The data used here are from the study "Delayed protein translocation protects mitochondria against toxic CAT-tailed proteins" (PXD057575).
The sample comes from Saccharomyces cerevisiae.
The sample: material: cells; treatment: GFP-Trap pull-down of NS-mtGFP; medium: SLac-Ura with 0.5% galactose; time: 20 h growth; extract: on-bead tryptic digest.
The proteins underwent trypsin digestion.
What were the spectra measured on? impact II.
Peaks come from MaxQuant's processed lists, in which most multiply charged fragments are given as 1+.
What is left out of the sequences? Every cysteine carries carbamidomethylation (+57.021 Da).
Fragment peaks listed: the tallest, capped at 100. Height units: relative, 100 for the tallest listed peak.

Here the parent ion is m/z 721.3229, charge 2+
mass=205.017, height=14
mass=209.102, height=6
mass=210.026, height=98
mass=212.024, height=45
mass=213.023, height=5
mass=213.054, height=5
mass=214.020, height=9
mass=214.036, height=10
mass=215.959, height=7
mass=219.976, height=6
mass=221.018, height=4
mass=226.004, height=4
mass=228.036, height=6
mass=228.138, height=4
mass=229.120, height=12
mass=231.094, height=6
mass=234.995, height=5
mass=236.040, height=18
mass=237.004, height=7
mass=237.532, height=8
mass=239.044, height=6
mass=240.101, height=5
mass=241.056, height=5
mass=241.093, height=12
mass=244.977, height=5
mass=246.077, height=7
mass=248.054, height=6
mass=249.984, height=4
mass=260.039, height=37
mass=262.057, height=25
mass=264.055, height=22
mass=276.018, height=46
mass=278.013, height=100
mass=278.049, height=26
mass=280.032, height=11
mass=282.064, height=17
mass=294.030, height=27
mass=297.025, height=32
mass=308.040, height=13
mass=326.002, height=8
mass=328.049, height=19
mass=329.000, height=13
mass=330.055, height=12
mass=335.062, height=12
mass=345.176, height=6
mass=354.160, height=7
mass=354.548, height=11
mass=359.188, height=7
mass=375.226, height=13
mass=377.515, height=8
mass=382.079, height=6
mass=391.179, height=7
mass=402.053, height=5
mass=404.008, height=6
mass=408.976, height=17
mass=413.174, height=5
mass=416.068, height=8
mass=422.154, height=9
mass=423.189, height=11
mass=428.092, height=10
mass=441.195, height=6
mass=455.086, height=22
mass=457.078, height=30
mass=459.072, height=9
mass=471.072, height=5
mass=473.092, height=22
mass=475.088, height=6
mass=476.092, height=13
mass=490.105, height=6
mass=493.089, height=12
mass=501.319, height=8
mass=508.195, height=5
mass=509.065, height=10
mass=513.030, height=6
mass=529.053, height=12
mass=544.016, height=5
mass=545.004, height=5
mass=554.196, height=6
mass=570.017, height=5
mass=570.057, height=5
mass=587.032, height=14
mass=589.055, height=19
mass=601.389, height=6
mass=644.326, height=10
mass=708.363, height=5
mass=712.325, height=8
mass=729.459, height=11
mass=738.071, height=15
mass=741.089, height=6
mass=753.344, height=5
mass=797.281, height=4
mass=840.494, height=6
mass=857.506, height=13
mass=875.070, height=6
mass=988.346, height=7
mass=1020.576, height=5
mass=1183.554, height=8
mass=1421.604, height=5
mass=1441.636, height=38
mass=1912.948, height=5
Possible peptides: {"(ac)-SEEDDHWNLVR": "60%", "other": "40%"}
Measured neutral mass: 1440.631 Da
Identified fragments: 1441.64 (parent) | 712.33 (parent-H2O²⁺) | 1183.55 (y9) | 501.32 (y4) | 231.09 (a2)